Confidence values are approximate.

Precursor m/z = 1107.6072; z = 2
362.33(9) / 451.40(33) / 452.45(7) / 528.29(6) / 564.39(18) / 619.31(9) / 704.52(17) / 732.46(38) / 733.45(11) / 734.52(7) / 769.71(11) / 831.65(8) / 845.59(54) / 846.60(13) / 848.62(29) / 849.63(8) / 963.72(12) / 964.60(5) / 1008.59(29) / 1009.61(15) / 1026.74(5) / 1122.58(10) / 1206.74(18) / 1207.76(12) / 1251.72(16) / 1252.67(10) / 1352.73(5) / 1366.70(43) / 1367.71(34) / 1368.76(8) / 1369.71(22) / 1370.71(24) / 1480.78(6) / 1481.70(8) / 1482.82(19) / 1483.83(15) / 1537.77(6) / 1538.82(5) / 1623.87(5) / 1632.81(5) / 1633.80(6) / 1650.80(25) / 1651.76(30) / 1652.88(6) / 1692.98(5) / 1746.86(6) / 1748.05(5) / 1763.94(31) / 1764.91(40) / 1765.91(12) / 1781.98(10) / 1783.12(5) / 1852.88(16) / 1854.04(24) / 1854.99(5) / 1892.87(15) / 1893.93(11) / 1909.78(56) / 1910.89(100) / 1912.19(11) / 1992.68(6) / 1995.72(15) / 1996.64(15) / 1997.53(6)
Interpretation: (itraq8)-GPC(cam)IIYNEDNGIIK(itraq8) (99%)
Calculated monoisotopic mass: 2213.1976 Da | Precursor mass error: +1.0 ppm | Explained intensity: 66% | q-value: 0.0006 | Precursor neutral mass: 2213.200 Da
Assigned peaks: b1 362.33 | y1 451.40 | y1 13C 452.45 | y2 564.39 | b3 619.31 | a4 704.52 | b4 732.46 | b4 13C 733.45 | y4 734.52 | y5-NH3 831.65 | b5 845.59 | b5 13C 846.60 | y5 848.62 | y5 13C 849.63 | y6 963.72 | y6 13C 964.60 | b6 1008.59 | b6 13C 1009.61 | b7 1122.58 | y8 1206.74 | y8 13C 1207.76 | b8 1251.72 | b8 13C 1252.67 | y9-NH3 1352.73 | b9 1366.70 | b9 13C 1367.71 | y9 1369.71 | b10 1480.78 | y10 1482.82 | y10 13C 1483.83 | b11 1537.77 | b11 13C 1538.82 | b12-H2O 1632.81 | b12-NH3 1633.80 | b12 1650.80 | b12 13C 1651.76 | b13-NH3 1746.86 | b13-NH3 13C 1748.05 | b13 1763.94 | b13 13C 1764.91 | y13 1852.88

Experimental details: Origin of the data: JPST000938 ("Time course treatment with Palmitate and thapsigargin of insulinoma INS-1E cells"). Sample species: Rattus rattus. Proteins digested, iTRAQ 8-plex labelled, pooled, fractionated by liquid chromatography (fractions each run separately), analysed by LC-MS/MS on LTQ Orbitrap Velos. The sample: material: INS-1E insulinoma cells; strain: INS-1E. Proteolysis: trypsin. Spectra from LTQ Orbitrap Velos, fragmentation method CID. Expect fragment mass errors of up to 0.5 m/z.